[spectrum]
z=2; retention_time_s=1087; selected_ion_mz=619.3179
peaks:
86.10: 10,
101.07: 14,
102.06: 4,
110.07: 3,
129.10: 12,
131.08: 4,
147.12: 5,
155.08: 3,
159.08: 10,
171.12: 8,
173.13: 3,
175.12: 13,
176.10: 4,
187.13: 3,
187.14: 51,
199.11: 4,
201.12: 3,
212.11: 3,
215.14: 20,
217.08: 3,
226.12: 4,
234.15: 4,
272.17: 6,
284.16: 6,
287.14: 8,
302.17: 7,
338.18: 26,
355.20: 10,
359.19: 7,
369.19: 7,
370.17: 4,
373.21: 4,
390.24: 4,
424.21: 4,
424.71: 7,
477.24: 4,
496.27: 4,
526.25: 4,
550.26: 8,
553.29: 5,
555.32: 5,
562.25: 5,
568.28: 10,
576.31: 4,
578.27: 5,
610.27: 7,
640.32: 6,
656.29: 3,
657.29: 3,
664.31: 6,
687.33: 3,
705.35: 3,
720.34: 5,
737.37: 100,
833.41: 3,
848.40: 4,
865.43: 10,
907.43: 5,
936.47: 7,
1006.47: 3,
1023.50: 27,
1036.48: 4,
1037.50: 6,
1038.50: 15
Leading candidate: TISAQPSGPSHR (almost certain, 99%)
Chemical formula: C51H84N18O18 | Error: +0.1 ppm | Share of listed intensity explained: 58% | Observed mass: 1236.621 Da
Peak identities: 110.07 is Imm-H, 173.13 is IS-28 internal, 175.12 is y_1, 187.14 is a_2, 201.12 is IS internal, 215.14 is b_2, 226.12 is QP internal, 284.16 is b_3-18, 287.14 is SAQ internal, 302.17 is b_3, 355.20 is b_4-18, 369.19 is y_7(2+), 370.17 is QPSG internal, 373.21 is b_4, 424.21 is y_8-18(2+), 424.71 is y_8-17(2+), 496.27 is y_4, 553.29 is y_5, 640.32 is y_6, 720.34 is y_7-17, 737.37 is y_7, 848.40 is y_8-17, 865.43 is y_8, 936.47 is y_9, 1006.47 is y_10-17, 1023.50 is y_10

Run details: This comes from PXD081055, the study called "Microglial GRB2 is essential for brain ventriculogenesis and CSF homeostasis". Sample from Mus musculus. The sample was digested using trypsin. Mass spectrometer Q Exactive Plus, fragmentation HCD.